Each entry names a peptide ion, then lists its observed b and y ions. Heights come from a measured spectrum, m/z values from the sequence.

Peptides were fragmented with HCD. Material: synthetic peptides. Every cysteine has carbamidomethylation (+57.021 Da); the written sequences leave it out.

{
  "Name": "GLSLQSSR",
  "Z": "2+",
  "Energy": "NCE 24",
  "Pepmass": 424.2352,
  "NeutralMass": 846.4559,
  "mz": [171.11,175.12,239.12,258.14,262.15,295.67,339.18,349.18,371.23,395.72,477.24,590.33,677.36],
  "rel_int": [210,20,30,150,30,30,90,240,10,10,579,230,999],
  "ann": ["b2","y1","y4²⁺","b3","y2","y5²⁺","y6²⁺","y3","b4","y7²⁺","y4","y5","y6"]
}

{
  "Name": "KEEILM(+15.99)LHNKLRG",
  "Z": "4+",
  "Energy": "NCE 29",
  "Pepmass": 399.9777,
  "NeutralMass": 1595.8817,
  "mz": [232.14,258.14,294.18,328.85,345.22,362.71,366.55,387.19,419.26,437.24,447.26,473.32,492.77,500.27,549.32,587.36,605.86,613.36,724.42,837.51],
  "rel_int": [50,110,60,30,200,569,50,290,460,20,60,110,999,450,400,370,20,110,200,80],
  "ann": ["y2","b2","y5²⁺","y8³⁺","y3","y6²⁺","y9³⁺","b3","y7²⁺","b7²⁺","y11³⁺","y4","y8²⁺","b4","y9²⁺","y5","y10²⁺","b5","y6","y7"]
}

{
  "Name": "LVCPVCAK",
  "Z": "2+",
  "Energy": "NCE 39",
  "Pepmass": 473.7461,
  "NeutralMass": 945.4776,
  "mz": [147.11,213.16,218.15,287.65,367.67,373.19,378.18,477.25,574.30,734.33,833.40],
  "rel_int": [240,200,180,120,60,30,999,270,819,280,10],
  "ann": ["y1","b2","y2","y5²⁺","y6²⁺","b3","y3","y4","y5","y6","y7"]
}

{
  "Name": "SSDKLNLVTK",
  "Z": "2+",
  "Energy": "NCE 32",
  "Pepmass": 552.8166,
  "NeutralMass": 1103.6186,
  "mz": [147.11,175.07,248.16,290.10,323.16,347.23,379.71,408.27,418.19,429.24,460.31,465.78,479.76,509.30,531.28,574.36,645.32,687.44,758.40,815.53,857.47,930.56,958.52],
  "rel_int": [460,150,999,50,30,180,60,220,80,10,100,260,50,300,230,310,250,609,460,210,230,250,70],
  "ann": ["y1","b2","y2","b3","b6²⁺","y3","b7²⁺","y7²⁺","b4","b8²⁺","y4","y8²⁺","b9²⁺","y9²⁺","b5","y5","b6","y6","b7","y7","b8","y8","b9"]
}

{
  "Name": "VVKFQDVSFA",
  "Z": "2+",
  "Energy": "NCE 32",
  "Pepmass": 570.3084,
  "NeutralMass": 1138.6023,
  "mz": [199.14,237.12,324.16,359.20,452.25,474.31,602.37,717.39,816.46,903.49,941.47],
  "rel_int": [340,999,190,150,100,110,160,509,240,450,390],
  "ann": ["b2","y2","y3","b6²⁺","b8²⁺","b4","b5","b6","b7","b8","y8"]
}

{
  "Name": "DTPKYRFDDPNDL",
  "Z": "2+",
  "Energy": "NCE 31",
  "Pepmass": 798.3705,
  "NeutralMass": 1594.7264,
  "mz": [132.10,217.08,247.13,361.17,458.22,512.25,569.76,573.25,605.29,618.29,675.31,690.33,732.82,740.86,761.39,908.46,991.45,1023.49,1138.52,1154.51,1282.61,1379.66],
  "rel_int": [30,170,120,80,999,80,240,120,40,60,210,839,420,270,70,50,110,320,739,310,70,220],
  "ann": ["y1","b2","y2","y3","y4","b8²⁺","b9²⁺","y5","b5","b10²⁺","b11²⁺","y11²⁺","b12²⁺","y12²⁺","b6","b7","y8","b8","b9","y9","y10","y11"]
}

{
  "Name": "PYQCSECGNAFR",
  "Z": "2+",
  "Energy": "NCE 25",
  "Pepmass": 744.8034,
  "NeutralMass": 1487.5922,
  "mz": [175.12,261.12,322.19,389.18,393.22,507.27,549.21,550.72,564.29,614.75,636.24,696.28,724.32,765.29,853.36,925.32,940.39,982.34,1096.38,1100.42,1167.42,1228.48,1314.49,1391.55],
  "rel_int": [120,440,110,529,110,50,140,40,180,450,70,290,350,90,220,40,480,10,40,999,50,719,40,200],
  "ann": ["y1","b2","y2","b3","y3","y4","b4","y9²⁺","y5","y10²⁺","b5","y11²⁺","y6","b6","y7","b7","y8","b8","b9","y9","b10","y10","b11","y11"]
}

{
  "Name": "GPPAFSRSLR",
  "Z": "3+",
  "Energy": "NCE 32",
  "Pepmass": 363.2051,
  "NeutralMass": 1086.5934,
  "mz": [155.08,175.12,288.20,309.69,375.24,383.22,418.74,467.27,765.44,836.47],
  "rel_int": [120,170,10,10,30,40,100,999,10,20],
  "ann": ["b2","y1","y2","y5²⁺","y3","y6²⁺","y7²⁺","y8²⁺","y6","y7"]
}

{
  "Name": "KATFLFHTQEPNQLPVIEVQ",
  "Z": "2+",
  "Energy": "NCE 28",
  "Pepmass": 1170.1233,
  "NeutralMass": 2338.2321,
  "mz": [147.08,200.14,246.14,301.19,375.19,448.26,488.27,561.34,684.39,708.41,771.89,797.48,828.43,845.47,876.96,926.49,946.51,983.03,1047.55,1074.57,1097.09,1136.63,1203.62,1414.71,1655.85],
  "rel_int": [209,23,256,23,93,35,163,93,999,128,186,93,523,163,116,279,81,163,139,93,58,116,302,23,46],
  "ann": ["y1","b2","y2","b3","y3","b4","y4","b5","y6","b6","b13²⁺","y7","b14²⁺","b7","b15²⁺","b16²⁺","b8","b17²⁺","b18²⁺","b9","b19²⁺","y10","b10","b12","b14"]
}

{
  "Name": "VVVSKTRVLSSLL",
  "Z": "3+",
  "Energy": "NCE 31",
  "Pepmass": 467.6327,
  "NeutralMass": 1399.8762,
  "mz": [132.10,199.14,245.19,298.21,385.24,385.75,435.28,491.82,513.34,535.34,552.34,578.86,601.88,635.40,651.41,982.64,1156.70],
  "rel_int": [999,789,70,110,30,50,40,50,40,80,30,310,80,60,30,10,90],
  "ann": ["y1","b2","y2","b3","b4","b7²⁺","b8²⁺","b9²⁺","b5","b10²⁺","y10²⁺","b11²⁺","y11²⁺","b12²⁺","y12²⁺","b9","b11"]
}